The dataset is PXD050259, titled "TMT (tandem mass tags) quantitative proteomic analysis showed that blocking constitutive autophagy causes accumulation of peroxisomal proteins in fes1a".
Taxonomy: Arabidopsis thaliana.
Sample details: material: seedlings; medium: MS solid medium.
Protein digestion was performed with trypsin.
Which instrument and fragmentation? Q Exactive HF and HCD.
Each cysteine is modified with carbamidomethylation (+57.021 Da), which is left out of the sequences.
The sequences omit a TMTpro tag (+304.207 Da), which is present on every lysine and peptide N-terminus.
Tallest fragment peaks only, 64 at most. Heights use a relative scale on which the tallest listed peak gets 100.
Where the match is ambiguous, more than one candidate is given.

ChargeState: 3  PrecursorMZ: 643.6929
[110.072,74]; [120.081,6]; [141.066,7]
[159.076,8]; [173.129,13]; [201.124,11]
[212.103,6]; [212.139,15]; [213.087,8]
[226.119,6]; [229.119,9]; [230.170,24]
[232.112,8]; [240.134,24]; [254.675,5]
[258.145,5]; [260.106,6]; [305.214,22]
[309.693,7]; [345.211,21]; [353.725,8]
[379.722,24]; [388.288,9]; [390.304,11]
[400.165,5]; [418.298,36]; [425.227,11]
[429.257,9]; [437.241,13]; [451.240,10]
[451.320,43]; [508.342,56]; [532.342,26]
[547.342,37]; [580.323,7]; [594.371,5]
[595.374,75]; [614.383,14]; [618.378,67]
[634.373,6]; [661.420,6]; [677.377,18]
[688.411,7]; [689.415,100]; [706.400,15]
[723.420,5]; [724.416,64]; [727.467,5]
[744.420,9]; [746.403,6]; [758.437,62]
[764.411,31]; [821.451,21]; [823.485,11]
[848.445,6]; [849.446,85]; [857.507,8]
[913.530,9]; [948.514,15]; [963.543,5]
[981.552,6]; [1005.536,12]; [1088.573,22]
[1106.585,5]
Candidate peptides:
  LEAACVGTVESGK - secure
PTMs: only the fixed ones
Molecular formula: C70[13C]14H143N17[15N]4O27S
Monoisotopic mass: 1928.0534 Da
Backbone bonds with an ion: 12 of 12
Measured neutral mass: 1928.057 Da
Stretches of unproven order: none
Interpreted peaks: b4 689.415; b5 849.446; y3 595.374; b3 618.378; y4 724.416; y2 508.342; y1 451.320; b2 547.342; b1 418.298; internal-VGT-H2O 240.134; cleaved tag 305.214; b8-H2O 1088.573; a5 821.451; y4-H2O 706.400; b6 948.514; internal-TV-CO 173.129; b7 1005.536; internal-TV 201.124; y5 823.485; a1 390.304; internal-VE 229.119; internal-CV-CO 232.112; internal-GT 159.076; internal-GT-H2O 141.066; a4 661.420; internal-CV 260.106; y7 981.552; internal-VGT 258.145; b8 1106.585; y2(2+) 254.675; y7-H2O 963.543